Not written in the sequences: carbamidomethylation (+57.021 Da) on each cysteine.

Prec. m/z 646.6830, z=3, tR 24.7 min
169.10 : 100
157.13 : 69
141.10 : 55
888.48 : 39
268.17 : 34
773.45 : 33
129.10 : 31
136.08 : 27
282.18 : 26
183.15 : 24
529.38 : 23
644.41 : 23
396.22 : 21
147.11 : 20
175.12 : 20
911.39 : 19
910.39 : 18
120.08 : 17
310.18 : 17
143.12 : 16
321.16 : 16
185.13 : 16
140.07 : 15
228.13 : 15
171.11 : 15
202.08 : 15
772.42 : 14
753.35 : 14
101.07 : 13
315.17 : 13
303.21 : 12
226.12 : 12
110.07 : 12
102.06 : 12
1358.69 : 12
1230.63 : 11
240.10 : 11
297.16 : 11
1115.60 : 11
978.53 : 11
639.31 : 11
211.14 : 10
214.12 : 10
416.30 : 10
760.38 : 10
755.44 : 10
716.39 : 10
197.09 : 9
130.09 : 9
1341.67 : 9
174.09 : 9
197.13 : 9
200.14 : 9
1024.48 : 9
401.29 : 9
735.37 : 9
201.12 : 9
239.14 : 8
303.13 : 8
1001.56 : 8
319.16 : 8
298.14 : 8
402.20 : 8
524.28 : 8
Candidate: ALPAVQQDNLDEDLIRK (prob. 99%)
Chemical formula: C83H140N24O29; Precursor mass error: +2.8 ppm; Share of listed intensity explained: 44%; Bond coverage: 13 of 16; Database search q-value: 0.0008; Protein: Ubiquitin-like modifier-activating enzyme 1 (UBA1, A0A9L0SGW6); Residues: 329-345
Identified fragments:
101.07: Imm-Q
102.06: Imm-E
129.10: y1-H2O
130.09: y1-NH3
147.11: y1
157.13: a2
185.13: b2
200.14: y3-NH3(2+)
268.17: int PAV
282.18: b3
303.21: y2
396.22: int PAVQ
416.30: y3
524.28: int PAVQQ
529.38: y4
639.31: int PAVQQD
644.41: y5
735.37: y12-NH3(2+)
755.44: y6-H2O
773.45: y6
888.48: y7
1001.56: y8
1115.60: y9
1230.63: y10
1341.67: y11-NH3
1358.69: y11

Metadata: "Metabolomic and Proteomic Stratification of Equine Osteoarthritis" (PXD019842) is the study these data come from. The sample under study is from Equus caballus. Sample details: material: synovial fluid; extract: ProteoMiner depleted. Enzymatic digestion was performed using trypsin. The instrument was Q Exactive.